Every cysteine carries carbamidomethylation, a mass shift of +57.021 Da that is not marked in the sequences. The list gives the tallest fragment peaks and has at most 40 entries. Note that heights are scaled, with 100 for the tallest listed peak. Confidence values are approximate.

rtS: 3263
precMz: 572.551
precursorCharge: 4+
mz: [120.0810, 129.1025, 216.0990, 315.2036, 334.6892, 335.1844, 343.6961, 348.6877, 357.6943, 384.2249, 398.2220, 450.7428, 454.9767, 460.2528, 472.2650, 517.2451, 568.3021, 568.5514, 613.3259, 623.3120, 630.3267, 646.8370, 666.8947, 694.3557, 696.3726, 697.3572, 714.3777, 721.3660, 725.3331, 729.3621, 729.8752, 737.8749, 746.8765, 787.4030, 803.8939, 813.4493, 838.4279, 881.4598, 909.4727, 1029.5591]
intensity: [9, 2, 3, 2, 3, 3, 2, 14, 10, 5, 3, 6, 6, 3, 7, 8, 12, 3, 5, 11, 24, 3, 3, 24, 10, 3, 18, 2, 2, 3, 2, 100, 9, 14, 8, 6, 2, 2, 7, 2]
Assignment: KELQNTVSQLLESEGWNRR (0.90)
Modifications: none | Elemental formula: C97H159N31O33 | Theoretical neutral mass: 2286.1717 Da | Share of listed intensity explained: 73% | Backbone bonds with an ion: 6 of 18 | Protein: tRNA methyltransferase 10 homolog C (TRMT10C, Q7L0Y3) | Position in protein: 218-236 | Taxon: Homo sapiens
Assignments: 737.8749 [y12^2+], 694.3557 [y11^2+], 630.3267 [y10^2+], 714.3777 [b6], 348.6877 [b6-H2O^2+], 787.4030 [y13^2+], 568.3021 [p-NH3^4+], 696.3726 [b6-H2O], 357.6943 [b6^2+], 517.2451 [y8^2+], 813.4493 [b7], 450.7428 [b8^2+], 613.3259 [b5], 568.5514 [p-NH3^4+ 13C], 216.0990 [internal-NT], 398.2220 [b7-H2O^2+], 729.3621 [y12-NH3^2+], 697.3572 [b6-NH3]

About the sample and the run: This one is from Homo sapiens. The digestion used trypsin. MS/MS fragmentation: HCD.